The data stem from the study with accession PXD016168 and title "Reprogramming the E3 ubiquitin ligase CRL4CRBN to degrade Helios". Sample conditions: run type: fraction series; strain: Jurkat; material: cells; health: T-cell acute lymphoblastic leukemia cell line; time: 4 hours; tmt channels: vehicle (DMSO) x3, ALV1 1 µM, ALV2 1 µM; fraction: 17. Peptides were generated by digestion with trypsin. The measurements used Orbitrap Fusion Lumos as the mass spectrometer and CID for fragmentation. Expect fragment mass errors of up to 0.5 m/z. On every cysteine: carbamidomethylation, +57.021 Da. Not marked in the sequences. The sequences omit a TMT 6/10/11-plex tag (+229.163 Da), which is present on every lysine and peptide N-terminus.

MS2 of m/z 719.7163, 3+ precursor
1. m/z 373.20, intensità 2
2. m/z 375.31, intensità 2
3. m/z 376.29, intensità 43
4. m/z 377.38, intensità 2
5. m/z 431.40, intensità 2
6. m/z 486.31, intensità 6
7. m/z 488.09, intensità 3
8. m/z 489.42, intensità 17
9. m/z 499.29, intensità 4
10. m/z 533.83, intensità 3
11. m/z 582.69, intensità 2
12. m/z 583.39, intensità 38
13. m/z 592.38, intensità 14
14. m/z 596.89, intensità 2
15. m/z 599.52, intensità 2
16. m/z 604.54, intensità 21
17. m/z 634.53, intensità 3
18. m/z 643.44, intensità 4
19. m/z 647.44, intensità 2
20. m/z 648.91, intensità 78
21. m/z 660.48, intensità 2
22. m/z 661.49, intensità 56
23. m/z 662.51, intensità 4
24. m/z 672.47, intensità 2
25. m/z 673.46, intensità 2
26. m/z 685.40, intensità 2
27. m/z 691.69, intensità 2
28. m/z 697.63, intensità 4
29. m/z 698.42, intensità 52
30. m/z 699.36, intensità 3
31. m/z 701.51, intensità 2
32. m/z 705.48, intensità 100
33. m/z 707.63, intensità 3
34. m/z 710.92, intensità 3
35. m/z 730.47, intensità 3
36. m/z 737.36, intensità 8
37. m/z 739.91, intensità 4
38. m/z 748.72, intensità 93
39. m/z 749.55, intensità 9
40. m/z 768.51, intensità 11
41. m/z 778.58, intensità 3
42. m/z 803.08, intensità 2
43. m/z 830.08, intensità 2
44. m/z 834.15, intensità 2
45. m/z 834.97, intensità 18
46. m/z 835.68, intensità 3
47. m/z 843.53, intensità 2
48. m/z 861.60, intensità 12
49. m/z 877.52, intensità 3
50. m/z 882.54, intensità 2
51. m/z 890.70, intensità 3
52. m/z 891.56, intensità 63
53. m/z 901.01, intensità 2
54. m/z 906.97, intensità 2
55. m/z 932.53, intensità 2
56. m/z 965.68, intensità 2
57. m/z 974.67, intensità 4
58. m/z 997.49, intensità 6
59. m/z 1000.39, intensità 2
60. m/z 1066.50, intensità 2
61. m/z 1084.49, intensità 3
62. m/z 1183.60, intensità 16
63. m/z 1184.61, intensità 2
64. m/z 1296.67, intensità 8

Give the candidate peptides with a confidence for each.
  EM[Oxidation]ACPYSVLISGDIK | secure, 99%

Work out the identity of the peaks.
b(10)(2+)	705.48
b(11)(2+) or y(5)	748.72
b(9)(2+)	648.91
b(14)(2+)	891.56
y(4)	661.49
y(1)	376.29
b(8)-H2O(2+)	583.39
y(3)	604.54
b(13)(2+)	834.97
y(2)	489.42
b(8)	1183.60
b(8)(2+)	592.38
y(6)	861.60
b(12)-H2O(2+)	768.51
b(4)	737.36
b(9)	1296.67
b(6)	997.49
y(4)-H2O	643.44
b(11)-H2O(2+)	739.91
y(7)	974.67
b(7)-H2O(2+)	533.83
y(11)(2+)	710.92
y(5)-H2O	730.47
b(7)	1084.49
y(7)(2+)	488.09
y(6)-H2O	843.53
b(7)-H2O	1066.50
b(8) iso1	1184.61
y(1) iso1	377.38

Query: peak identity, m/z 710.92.
For m/z 710.92, the assignment is y(11)(2+): the last 11 residues (PYSVLISGDIK), charge 2+.

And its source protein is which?
Protein FAM98B (FAM98B, Q52LJ0), residues 90 to 104.